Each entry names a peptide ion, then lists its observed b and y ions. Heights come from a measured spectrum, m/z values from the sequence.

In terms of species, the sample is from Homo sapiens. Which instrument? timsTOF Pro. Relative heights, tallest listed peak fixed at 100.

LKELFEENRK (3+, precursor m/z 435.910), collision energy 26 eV
303.214 81 y2
411.709 70 y6++
417.257 88 y3
468.251 45 y7++
484.313 73 b4
532.772 64 y8++
546.299 84 y4
596.820 45 y9++
675.342 100 y5
822.410 26 y6
935.495 53 y7
1064.537 11 y8

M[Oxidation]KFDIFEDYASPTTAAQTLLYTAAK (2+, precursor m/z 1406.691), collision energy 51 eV
289.187 92 y3
423.206 69 b3
553.298 100 y5
651.317 99 b5
666.382 90 y6
779.466 52 y7
1205.518 31 b9

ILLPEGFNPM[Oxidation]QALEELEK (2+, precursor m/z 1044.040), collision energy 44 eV
227.175 100 b2
276.155 39 y2
340.259 80 b3
389.239 81 y3
518.282 54 y4
566.355 59 b5
623.376 42 b6
647.325 57 y5
760.409 41 y6
770.445 57 b7
831.446 54 y7
884.488 34 b8
1203.593 21 y10
1317.635 58 y11
1521.725 13 y13

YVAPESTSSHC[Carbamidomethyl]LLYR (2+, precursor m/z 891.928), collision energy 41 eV
263.139 42 b2
334.176 62 b3
338.182 100 y2
451.266 79 y3
560.271 89 b5
647.304 77 b6
724.381 42 y5
835.383 12 b8
948.472 21 y7
1035.504 74 y8
1059.474 12 b10
1136.552 35 y9
1352.626 34 y11
1520.716 35 y13

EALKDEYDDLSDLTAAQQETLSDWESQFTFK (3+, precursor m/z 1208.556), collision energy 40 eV
294.181 53 y2
395.229 100 y3
442.266 42 b4
542.297 46 y4
670.356 24 y5
697.802 60 b12++
754.344 85 b13++
757.388 69 y6
840.386 78 b15++
849.399 41 b7
873.404 93 y14++
886.430 43 y7
937.434 73 y15++
939.934 91 b17++
964.426 26 b8
972.952 44 y16++
1003.963 75 b18++
1008.471 71 y17++
1058.995 39 y18++
1068.484 67 b19++
1072.510 57 y8
1119.008 46 b20++
1175.550 72 b21++
1216.566 28 y21++
1219.066 23 b22++
1274.569 60 y10
1276.580 38 b23++
1394.596 22 b12
1434.141 67 b25++
1469.667 44 y25++
1477.657 80 b26++
1488.701 29 y12
1541.686 21 b27++
1615.220 51 b28++

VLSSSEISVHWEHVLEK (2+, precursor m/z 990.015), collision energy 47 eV
213.160 82 b2
300.192 72 b3
389.239 100 y3
488.308 12 y4
603.298 64 b6
625.367 40 y5
716.383 47 b7
754.409 15 y6
803.415 43 b8
902.483 30 b9
940.489 12 y7
1039.542 52 b10
1077.548 29 y8
1176.616 35 y9
1263.648 68 y10
1376.732 57 y11
1505.775 22 y12

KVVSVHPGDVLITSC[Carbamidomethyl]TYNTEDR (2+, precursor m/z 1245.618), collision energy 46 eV
513.340 100 b5
650.398 94 b6
919.500 52 b9
1018.568 76 b10
1246.500 84 y10
1571.737 78 y13

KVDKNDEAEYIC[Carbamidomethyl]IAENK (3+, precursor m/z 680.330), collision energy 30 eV
261.156 33 y2
343.198 13 b3
350.685 39 b6++
367.679 38 y6++
390.198 37 y3
415.206 33 b7++
424.221 45 y7++
461.235 40 y4
471.293 22 b4
505.752 52 y8++
515.246 71 b9++
570.274 21 y9++
574.320 54 y5
585.336 16 b5
596.778 24 b10++
605.792 34 y10++
653.320 44 b11++
700.362 24 b6
733.335 31 b12++
734.350 100 y6
789.877 28 b13++
825.396 23 b14++
829.405 28 b7
847.434 41 y7
848.896 19 y14++
889.917 18 b15++
900.442 14 b8
906.409 9 y15++
955.944 22 y16++
1010.498 30 y8
1029.485 14 b9
1139.540 23 y9
1192.548 46 b10
1210.577 10 y10
1305.632 4 b11
1339.620 18 y11